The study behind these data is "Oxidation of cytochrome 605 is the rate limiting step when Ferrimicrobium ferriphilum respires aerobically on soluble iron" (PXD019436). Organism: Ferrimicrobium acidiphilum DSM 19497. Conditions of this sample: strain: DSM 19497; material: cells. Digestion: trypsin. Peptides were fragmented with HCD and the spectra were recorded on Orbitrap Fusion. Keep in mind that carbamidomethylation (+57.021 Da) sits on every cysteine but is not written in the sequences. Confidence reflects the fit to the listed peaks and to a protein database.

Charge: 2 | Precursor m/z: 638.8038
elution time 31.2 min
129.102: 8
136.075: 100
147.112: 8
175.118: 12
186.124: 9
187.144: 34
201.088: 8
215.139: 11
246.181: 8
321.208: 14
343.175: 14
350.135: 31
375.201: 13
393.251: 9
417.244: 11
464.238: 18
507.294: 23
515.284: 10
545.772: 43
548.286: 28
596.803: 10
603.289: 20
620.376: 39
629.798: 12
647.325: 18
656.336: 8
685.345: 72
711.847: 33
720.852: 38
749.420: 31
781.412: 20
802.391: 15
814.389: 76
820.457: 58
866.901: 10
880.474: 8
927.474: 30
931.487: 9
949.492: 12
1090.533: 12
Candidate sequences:
1. ADYLEHMLER | 99%
Mods: none
Theoretical neutral mass: 1275.5918 Da
Error: +1.0 ppm
From protein: UvrABC system protein A (uvrA, A0A0D8FX64)
Location: 320-329
Precursor neutral mass: 1275.593 Da
Order taken from the database: L8-E9
Fragment ions: 136.075 = imm. Y | 175.118 = y1 | 343.175 = y5++ | 350.135 = b3 | 417.244 = y3 | 464.238 = y7++ | 545.772 = y8++ | 548.286 = y4 | 603.289 = y9++ | 629.798 = precursor-H2O++ | 685.345 = y5 | 814.389 = y6 | 927.474 = y7 | 1090.533 = y8